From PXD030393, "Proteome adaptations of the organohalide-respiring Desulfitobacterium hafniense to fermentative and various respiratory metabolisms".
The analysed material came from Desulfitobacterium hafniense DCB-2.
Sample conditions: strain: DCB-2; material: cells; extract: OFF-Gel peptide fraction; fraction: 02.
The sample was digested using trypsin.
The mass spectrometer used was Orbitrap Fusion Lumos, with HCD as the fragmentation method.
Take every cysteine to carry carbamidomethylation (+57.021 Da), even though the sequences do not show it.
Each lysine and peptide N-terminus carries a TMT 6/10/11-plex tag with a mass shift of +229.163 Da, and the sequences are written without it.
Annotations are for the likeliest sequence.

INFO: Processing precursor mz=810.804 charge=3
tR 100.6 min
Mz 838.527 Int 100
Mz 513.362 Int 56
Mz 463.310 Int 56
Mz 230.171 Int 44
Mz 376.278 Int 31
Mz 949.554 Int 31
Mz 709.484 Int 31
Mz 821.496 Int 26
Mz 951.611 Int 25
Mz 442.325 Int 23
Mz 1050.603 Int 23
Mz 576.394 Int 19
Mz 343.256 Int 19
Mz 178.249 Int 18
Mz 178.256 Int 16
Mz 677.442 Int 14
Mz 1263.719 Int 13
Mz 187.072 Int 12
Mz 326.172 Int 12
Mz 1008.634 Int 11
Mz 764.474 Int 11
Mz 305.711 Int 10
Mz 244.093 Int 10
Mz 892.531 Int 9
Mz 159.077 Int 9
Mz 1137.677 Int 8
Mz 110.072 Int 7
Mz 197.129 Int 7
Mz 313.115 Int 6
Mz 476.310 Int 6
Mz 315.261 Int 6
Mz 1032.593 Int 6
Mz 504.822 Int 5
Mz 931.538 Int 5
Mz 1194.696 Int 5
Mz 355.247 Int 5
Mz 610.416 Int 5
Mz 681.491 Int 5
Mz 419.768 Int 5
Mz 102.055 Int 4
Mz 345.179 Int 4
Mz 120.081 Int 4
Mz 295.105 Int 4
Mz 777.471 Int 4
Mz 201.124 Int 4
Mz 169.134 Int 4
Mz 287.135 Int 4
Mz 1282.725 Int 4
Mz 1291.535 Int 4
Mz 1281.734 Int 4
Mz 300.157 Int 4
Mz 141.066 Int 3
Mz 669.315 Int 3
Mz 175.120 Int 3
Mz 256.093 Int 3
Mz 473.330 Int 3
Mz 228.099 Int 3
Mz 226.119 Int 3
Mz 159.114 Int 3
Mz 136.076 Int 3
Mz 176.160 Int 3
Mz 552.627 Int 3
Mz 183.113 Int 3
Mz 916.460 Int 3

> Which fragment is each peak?
376.28 y1, 463.31 y2, 576.39 y3, 677.44 y4, 764.47 y5, 821.50 y6, 892.53 y7, 949.55 y8, 1050.60 y9, 343.26 b1, 442.33 b2, 513.36 b3, 610.42 b4, 709.48 b5, 838.53 b6, 951.61 b7, 1008.63 b8, 1137.68 b9, 1194.70 b10, 1281.73 b11, 931.54 y8-H2O, 1032.59 y9-H2O, 1263.72 b11-H2O, 315.26 a1, 681.49 a5, 141.07 int(TG-H2O), 159.08 int(TG), 169.13 int(PV-CO), 183.11 int(VT-H2O), 187.07 int(GE), 197.13 int(PV), 201.12 int(VT), 244.09 int(GEG), 287.14 int(TGAG), 300.16 int(EIG), 326.17 int(PVE), 345.18 int(GSVT), 102.06 imm E, 230.17 tag ion

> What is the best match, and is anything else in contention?
1. LVAPVEIGEGSVTGAGSTISK, 0.99

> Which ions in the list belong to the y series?
y1, y2, y3, y4, y5, y6, y7, y8 and y9.

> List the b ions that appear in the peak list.
b1, b2, b3, b4, b5, b6, b7, b8, b9, b10 and b11.

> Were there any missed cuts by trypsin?
There are none.

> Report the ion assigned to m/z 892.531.
The peak at m/z 892.531 is the ion y7, which here means the last 7 residues (AGSTISK), charge 1+.